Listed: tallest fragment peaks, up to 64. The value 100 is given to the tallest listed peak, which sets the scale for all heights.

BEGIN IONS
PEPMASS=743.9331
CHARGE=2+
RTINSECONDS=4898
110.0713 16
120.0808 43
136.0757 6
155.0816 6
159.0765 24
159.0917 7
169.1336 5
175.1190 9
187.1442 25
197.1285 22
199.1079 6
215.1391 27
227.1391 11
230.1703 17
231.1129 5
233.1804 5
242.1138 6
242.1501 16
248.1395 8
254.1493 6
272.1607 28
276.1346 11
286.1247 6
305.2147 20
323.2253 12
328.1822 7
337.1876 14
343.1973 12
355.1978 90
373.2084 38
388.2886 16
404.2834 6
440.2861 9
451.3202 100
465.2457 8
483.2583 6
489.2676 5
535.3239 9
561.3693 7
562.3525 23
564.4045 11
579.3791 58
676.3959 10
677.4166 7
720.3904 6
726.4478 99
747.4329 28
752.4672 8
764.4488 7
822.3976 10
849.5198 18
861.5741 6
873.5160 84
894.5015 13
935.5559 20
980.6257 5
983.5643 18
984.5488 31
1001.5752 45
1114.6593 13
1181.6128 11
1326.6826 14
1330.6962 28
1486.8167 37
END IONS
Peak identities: 451.32 (y1) | 579.38 (y2) | 726.45 (y3) | 873.52 (y4) | 1001.58 (y5) | 1114.66 (y6) | 159.08 (b2) | 272.16 (b3) | 373.21 (b4) | 561.37 (y2-H2O) | 562.35 (y2-NH3) | 984.55 (y5-NH3) | 254.15 (b3-H2O) | 355.20 (b4-H2O) | 187.14 (internal LT-CO) | 197.13 (internal LT-H2O) | 215.14 (internal LT) | 242.15 (internal IQ) | 248.14 (internal QF-CO) | 276.13 (internal QF) | 343.20 (internal TIQ) | 120.08 (imm(F)) | 305.21 (whole tag)
Sequence: SALTIQFFQK(+304.21) [0.99]
Formula: C64[13C]7H112N14[15N]2O18
Monoisotopic mass: 1485.8516 Da
Share of listed intensity explained: 65%
Bond coverage: 8 of 9
Observed mass: 1485.852 Da
Order not fixed by the main ion series: S1-A2

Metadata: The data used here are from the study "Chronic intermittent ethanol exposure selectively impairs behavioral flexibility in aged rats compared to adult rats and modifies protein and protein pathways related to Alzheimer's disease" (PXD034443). The sample was taken from Rattus norvegicus. Sample conditions: material: hippocampus; time: young adult (8 weeks old at start); tmt mix: ethanol gavage and water gavage rats; fraction: 12. Cleavage enzyme: trypsin. Mass spectrometer used: Q Exactive HF.